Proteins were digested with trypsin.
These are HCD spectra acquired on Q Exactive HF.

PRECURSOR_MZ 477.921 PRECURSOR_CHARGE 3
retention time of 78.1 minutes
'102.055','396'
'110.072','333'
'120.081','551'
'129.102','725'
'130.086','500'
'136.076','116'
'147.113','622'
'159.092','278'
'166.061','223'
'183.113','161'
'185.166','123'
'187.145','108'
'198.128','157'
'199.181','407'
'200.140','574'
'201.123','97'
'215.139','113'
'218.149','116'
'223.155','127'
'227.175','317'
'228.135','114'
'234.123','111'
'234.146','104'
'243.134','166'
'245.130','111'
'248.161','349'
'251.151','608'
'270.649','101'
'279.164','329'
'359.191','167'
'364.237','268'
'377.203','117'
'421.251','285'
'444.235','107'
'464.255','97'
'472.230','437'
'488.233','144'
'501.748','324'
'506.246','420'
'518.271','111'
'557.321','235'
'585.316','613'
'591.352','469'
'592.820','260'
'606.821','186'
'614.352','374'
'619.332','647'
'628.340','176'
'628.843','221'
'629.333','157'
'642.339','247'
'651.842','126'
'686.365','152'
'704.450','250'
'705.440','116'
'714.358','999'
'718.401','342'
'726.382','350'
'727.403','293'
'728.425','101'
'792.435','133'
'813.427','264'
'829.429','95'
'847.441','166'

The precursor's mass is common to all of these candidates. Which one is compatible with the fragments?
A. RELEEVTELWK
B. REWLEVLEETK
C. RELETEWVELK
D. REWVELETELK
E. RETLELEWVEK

Option: B; peptide: REWLEVLEETK. Matched fragment ions of the b and y series: 1 for A, 11 for B, 2 for C, 4 for D and 2 for E.

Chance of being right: 0.99
Ions assigned:
102.055: imm(E)
129.102: y1-H2O+
130.086: y1-NH3+
147.113: y1+
159.092: imm(W)
248.161: y2+
359.191: y3-H2O+
377.203: y3+
444.235: a3+
472.230: b3+
488.233: y4-H2O+
506.246: y4+
557.321: a4+
585.316: b4+
619.332: y5+
686.365: a5+
714.358: b5+
718.401: y6+
813.427: b6+
829.429: y7-H2O+
847.441: y7+